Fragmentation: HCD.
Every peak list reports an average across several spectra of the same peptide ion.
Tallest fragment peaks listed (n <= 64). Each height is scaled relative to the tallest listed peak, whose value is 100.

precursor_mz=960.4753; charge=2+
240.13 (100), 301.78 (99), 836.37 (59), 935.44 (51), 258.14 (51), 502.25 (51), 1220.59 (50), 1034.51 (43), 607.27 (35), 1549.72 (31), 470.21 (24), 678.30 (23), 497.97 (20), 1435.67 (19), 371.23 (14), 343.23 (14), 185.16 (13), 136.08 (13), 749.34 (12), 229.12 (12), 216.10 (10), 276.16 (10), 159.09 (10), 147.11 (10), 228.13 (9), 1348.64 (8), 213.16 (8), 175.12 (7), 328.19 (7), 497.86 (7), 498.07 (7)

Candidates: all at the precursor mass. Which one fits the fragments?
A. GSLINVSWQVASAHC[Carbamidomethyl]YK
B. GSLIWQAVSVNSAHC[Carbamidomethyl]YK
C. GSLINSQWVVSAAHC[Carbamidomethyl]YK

C.

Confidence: 0.99
Fragment matches:
* 147.11 = y1
* 470.21 = y3
* 607.27 = y4
* 678.30 = y5
* 749.34 = y6
* 836.37 = y7
* 935.44 = y8
* 1034.51 = y9
* 1220.59 = y10
* 1348.64 = y11
* 1435.67 = y12
* 1549.72 = y13
* 258.14 = b3
* 371.23 = b4
* 240.13 = b3-H2O
* 343.23 = a4
* 216.10 = int SQ
* 228.13 = int IN
* 136.08 = imm. Y
* 159.09 = imm. W